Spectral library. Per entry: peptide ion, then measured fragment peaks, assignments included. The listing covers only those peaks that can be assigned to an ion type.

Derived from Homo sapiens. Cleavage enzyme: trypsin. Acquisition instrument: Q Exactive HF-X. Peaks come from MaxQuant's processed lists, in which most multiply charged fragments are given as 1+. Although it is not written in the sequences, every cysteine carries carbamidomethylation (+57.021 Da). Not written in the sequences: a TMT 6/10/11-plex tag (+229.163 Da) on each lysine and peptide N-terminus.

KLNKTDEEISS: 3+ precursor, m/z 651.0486
[
1645.977, 100 b_8;
1617.982, 67 a_8;
1387.891, 66 b_6;
230.171, 36 whole tag;
1516.934, 35 b_7;
1759.063, 13 b_9;
1731.068, 13 a_9;
1488.940, 11 a_7;
193.082, 10 y_2;
587.430, 5 b_1;
1828.084, 5 b_10-H2O;
559.435, 5 a_1;
1627.958, 5 b_8-H2O;
175.072, 4 y_2-H2O;
106.050, 4 y_1;
1143.820, 4 a_4;
1171.816, 3 b_4;
1272.866, 3 b_5;
201.124, 3 int. IS;
672.519, 3 a_2;
407.782, 2 b_3++;
700.514, 2 b_2
]
Confidence in the match: 99%

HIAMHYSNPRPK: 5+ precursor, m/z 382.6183
[
110.072, 100 imm(H);
136.076, 71 imm(Y);
927.560, 57 y_6;
551.352, 49 b_3;
1090.624, 47 y_7;
230.171, 46 whole tag;
367.230, 43 b_1;
1227.682, 38 y_8;
473.330, 36 y_2;
726.484, 34 y_4;
682.393, 26 b_4;
840.528, 15 y_5;
480.315, 12 b_2;
339.235, 11 a_1;
376.277, 11 y_1;
184.119, 10 b_1++;
709.458, 10 y_4-NH3;
240.661, 5 b_2++;
104.053, 5 imm(M);
241.112, 5 int. MH-CO;
340.145, 5 int. AMH;
301.130, 5 int. HY;
254.162, 4 int. PR;
269.108, 4 int. MH;
654.399, 4 a_4;
1072.612, 4 y_7-H2O;
273.135, 3 int. HY-CO;
1429.764, 3 y_10;
612.405, 2 y_3-NH3;
452.321, 2 a_2;
237.169, 2 y_2++;
1051.529, 2 b_7-H2O;
412.254, 2 y_5-NH3++
]
Confidence in the match: 99%